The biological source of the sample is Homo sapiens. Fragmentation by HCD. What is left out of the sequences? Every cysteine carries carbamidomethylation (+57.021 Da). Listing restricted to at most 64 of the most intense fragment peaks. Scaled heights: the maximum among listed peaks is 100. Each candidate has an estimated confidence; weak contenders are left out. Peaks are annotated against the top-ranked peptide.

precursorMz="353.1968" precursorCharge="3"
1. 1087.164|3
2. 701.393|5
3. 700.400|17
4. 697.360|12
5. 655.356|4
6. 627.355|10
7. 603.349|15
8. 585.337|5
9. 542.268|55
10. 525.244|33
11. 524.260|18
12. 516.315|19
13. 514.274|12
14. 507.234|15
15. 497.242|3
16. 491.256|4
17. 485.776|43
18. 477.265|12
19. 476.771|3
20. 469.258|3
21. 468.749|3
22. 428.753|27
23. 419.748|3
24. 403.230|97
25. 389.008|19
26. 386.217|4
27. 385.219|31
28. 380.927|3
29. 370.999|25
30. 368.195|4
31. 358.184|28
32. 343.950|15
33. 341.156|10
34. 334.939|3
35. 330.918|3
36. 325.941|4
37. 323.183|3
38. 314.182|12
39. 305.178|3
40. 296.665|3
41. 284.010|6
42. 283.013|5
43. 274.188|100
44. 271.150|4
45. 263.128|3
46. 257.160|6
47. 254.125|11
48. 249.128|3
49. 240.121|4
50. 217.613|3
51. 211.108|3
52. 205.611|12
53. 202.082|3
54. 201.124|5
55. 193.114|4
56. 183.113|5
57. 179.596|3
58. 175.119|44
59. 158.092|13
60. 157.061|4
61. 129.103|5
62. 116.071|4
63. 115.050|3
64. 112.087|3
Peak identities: 274.188 (y2) | 403.230 (y3) | 542.268 (b5) | 175.119 (y1) | 485.776 (y8²⁺) | 525.244 (b5-NH3) | 385.219 (y3-H2O) | 358.184 (b3) | 428.753 (y7²⁺) | 516.315 (y4) | 524.260 (b5-H2O) | 700.400 (y6) | 603.349 (y5) | 158.092 (y1-NH3) | 477.265 (y8-NH3²⁺) | 514.274 (a5) | 341.156 (b3-NH3) | 627.355 (a6) | 257.160 (y2-NH3) | 183.113 (int(SI-H2O)) | 585.337 (y5-H2O) | 201.124 (int(SI)) | 193.114 (y3-H2O²⁺) | 271.150 (int(NR)) | 655.356 (b6) | 419.748 (y7-H2O²⁺) | 476.771 (y8-H2O²⁺) | 112.087 (R-NH3 immonium) | 202.082 (b2) | 179.596 (b3²⁺)
Candidate peptides:
* SNRPSIEVR - almost certain
Modified residues: none | Formula: C43H76N16O15 | Monoisotopic mass: 1056.5676 Da | Precursor error: +0.9 ppm | Cleavages seen: 8 of 8 | Order not shown by the fragments: none